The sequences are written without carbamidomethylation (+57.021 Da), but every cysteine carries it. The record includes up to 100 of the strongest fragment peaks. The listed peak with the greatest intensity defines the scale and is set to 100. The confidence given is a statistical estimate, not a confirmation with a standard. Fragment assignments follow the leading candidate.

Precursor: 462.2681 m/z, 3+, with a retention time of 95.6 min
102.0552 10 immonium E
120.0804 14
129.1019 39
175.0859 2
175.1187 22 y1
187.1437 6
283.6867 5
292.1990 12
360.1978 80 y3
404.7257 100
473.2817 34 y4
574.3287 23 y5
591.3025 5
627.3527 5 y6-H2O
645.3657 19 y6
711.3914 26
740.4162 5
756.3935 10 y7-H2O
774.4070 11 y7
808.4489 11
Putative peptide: IKVNGVEATLGQR
Probability: 98%
Monoisotopic mass: 1383.7834 Da | Bonds covered: 6 of 12 | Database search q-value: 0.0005 | Protein: Pseudouridine synthase (rluB, A0A140FWP7) | Measured neutral mass: 1383.782 Da

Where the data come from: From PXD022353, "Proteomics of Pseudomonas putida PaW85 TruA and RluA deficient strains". The sample originates from Pseudomonas putida KT2440. Sample conditions: strain: PaW85 (KT2440 isogenic); material: whole cells; genotype: truA deletion; medium: M9 glucose + casamino acids; time: mid-log phase. Digestion: trypsin. MS instrument: LTQ Orbitrap XL.